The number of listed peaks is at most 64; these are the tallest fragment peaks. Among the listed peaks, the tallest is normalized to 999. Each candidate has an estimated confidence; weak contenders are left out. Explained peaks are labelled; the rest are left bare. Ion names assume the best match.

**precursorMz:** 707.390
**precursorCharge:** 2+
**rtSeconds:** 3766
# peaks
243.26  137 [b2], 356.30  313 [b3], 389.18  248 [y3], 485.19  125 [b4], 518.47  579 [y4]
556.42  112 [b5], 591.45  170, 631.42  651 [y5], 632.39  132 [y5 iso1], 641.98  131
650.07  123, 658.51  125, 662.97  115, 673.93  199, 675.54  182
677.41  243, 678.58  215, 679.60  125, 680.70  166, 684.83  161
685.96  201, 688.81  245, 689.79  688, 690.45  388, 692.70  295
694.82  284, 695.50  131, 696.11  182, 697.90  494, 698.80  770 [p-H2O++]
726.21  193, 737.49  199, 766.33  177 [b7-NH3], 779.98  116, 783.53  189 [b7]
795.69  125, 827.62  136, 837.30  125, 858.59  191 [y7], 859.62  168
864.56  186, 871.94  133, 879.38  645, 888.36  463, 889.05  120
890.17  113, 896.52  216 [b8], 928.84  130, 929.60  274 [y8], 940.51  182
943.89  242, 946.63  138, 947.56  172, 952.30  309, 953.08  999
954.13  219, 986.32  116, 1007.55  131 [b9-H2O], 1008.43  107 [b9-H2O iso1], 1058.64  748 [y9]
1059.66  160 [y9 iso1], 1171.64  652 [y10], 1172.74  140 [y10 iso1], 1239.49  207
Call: NQIEANILETIR (99%)
Modified residues: none
Bonds covered: 7 of 11
Protein: Vacuolar protein sorting-associated protein 13C (CGI_10026852, K1QCU7)
Residues: 61-72
Species: Magallana gigas
Observed mass: 1412.765 Da

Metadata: Taxonomy: Magallana gigas. Recorded for this sample: material: gill mitochondria. Cleaved with trypsin. Fragmentation | CID. Fragments were measured at unit resolution, so match them within 0.5 m/z.